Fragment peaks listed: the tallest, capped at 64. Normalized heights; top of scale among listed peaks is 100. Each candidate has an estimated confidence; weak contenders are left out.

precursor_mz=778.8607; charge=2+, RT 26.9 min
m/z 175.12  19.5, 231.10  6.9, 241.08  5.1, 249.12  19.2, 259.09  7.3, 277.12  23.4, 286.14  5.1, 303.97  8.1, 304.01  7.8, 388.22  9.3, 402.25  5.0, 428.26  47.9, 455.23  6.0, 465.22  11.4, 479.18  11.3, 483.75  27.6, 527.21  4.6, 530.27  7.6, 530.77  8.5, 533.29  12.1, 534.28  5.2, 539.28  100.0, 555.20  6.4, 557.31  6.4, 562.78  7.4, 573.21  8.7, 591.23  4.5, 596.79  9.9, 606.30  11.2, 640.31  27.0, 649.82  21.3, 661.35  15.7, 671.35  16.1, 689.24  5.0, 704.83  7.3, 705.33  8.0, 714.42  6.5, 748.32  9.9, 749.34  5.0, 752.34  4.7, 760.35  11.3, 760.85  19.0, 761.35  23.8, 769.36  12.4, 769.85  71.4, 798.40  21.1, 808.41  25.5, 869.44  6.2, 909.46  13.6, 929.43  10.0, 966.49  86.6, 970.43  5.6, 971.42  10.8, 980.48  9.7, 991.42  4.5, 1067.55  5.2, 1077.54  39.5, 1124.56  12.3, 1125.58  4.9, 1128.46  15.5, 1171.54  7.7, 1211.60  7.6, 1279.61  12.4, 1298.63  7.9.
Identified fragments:
y1: 175.12
y3: 402.25
y4: 533.29
y5: 661.35
y6: 798.40
y7: 869.44
y8: 966.49
y8++: 483.75
y9: 1067.55
y9++: 534.28
y10: 1124.56
y10++: 562.78
y11: 1211.60
y11++: 606.30
y12: 1298.63
y12++: 649.82
b2: 259.09
b6: 591.23
y13-H2O++: 705.33
b2-H2O: 241.08
b6-H2O: 573.21
a2: 231.10
prec-H2O++: 769.85
Candidate peptides: {"EESSGTPAHQMNLR": "almost certain"}
Formula: C62H101N21O24S; Monoisotopic mass: 1555.7049 Da; Precursor mass error: +1.2 ppm; Bond coverage: 11 of 13; Order not fixed by the main ion series: N12-L13

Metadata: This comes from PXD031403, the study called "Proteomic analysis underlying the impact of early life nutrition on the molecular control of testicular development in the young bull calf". Sample from Bos taurus. Recorded for this sample: material: testes parenchyma. The proteins had been digested by trypsin. Fragmentation by HCD; spectra measured on Q Exactive.